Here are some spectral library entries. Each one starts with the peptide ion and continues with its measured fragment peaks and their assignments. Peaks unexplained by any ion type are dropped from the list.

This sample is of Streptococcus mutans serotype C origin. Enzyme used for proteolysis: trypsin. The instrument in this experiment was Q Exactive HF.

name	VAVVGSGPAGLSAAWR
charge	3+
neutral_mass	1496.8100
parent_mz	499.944
mass/charge;Int.;Ion
129.0659;0.14;int. AG
129.1021;0.38;int. VG-CO
131.0810;0.09;int. SA-CO
143.1179;0.42;a2
157.0968;0.06;int. VG
158.0929;0.05;y1-NH3
159.0770;0.06;int. SA
159.0923;0.16;W immonium
171.1127;0.50;b2
173.1282;0.07;int. LS-CO
175.1187;0.44;y1
201.1233;0.06;int. LS
226.1192;0.09;int. GPA
270.1800;0.25;b3
344.1720;0.07;y2-NH3
361.2009;0.14;y2
432.2322;0.28;y3
503.2723;0.37;y4
552.3077;0.06;b7-H2O
570.3232;0.07;b7
590.3060;1.00;y5
703.3849;0.13;y6
760.4099;0.51;y7
831.4459;0.17;y8
928.4980;0.08;y9
1129.5713;0.06;y12
Probability: 99%

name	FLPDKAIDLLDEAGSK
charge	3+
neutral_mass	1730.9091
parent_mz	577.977
mass/charge;Int.;Ion
120.0809;1.00;F immonium
129.1022;0.38;y1-H2O
130.0863;0.12;y1-NH3
147.1127;0.17;y1
233.1648;0.50;a2
234.1447;0.03;y2
261.1599;0.08;b2
291.1665;0.08;y3
341.1820;0.08;int. PDK
362.2056;0.10;y4
412.2195;0.14;int. PDKA
491.2417;0.09;y5
525.3012;0.05;int. PDKAI
606.2728;0.18;y6
719.3517;0.14;y7
736.3819;0.08;y14^2+
832.4312;0.12;y8
947.4633;0.19;y9
1060.5525;0.14;y10
1131.5863;0.17;y11
Probability: 99%